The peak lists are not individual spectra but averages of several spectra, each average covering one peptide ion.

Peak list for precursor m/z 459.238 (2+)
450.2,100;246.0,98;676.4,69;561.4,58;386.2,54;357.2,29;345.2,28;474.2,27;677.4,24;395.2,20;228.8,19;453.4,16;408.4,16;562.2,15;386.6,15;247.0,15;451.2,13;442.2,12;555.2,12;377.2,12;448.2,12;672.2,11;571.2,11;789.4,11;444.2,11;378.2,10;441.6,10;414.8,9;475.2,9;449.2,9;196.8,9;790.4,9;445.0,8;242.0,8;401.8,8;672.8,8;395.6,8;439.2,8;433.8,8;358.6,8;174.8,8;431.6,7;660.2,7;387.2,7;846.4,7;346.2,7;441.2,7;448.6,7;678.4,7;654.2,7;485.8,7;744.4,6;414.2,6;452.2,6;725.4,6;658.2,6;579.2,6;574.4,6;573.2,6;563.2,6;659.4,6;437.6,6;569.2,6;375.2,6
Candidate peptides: {"AGLDSEVAR": 0.99}
PTMs: none
Explained intensity: 60%
Backbone bonds with an ion: 7 of 8
Explained peaks: b3 = 242.0, y2 = 246.0, y3 = 345.2, b4 = 357.2, y7-H2O²⁺ = 386.2, y7²⁺ = 395.2, b5 = 444.2, p-H2O²⁺ = 450.2, y4 = 474.2, y4 13C = 475.2, b6-H2O = 555.2, y5 = 561.4, b6 = 573.2, b7-H2O = 654.2, b7 = 672.2, y6 = 676.4, y6 13C = 677.4, b8-H2O = 725.4, y7 = 789.4, y8 = 846.4

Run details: The sample was taken from Danio rerio. Spectra were acquired by CID fragmentation. Fragment m/z values are accurate only to about 0.5.